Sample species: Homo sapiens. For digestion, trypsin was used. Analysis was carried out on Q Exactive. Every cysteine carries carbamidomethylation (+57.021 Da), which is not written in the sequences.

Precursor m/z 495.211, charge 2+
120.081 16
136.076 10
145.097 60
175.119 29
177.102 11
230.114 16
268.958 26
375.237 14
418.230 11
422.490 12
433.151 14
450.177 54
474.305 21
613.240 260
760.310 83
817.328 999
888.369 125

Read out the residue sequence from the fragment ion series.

The precursor ion (m/z 495.211, charge 2+) has a neutral mass of 988.407 Da.

For the y series, read from the C-terminus and start from water plus a proton (19.018):
y1 175.119: +156.101 = R
y3 450.177: +275.058 = a gap (could be C(+57.02) + D, in either order)
y4 613.240: +163.063 = Y
y5 760.310: +147.070 = F
y6 817.328: +57.018 = G
y7 888.369: +71.041 = A
MH+ exceeds the last y ion by 101.05, corresponding to T

The steps fix TAGFY[gap 275.058]R, where a mass stands for residues that they leave open.

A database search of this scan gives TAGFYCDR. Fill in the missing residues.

The gap of 275.058 is C[Carbamidomethyl]D, calculated 275.058.
Peptide mass: 988.407 Da (calculated).

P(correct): 99%
Fragment assignments: 120.08 is Imm-F, 136.08 is Imm-Y, 145.10 is a2, 175.12 is y1, 230.11 is b3, 433.15 is y3-NH3, 450.18 is y3, 613.24 is y4, 760.31 is y5, 817.33 is y6, 888.37 is y7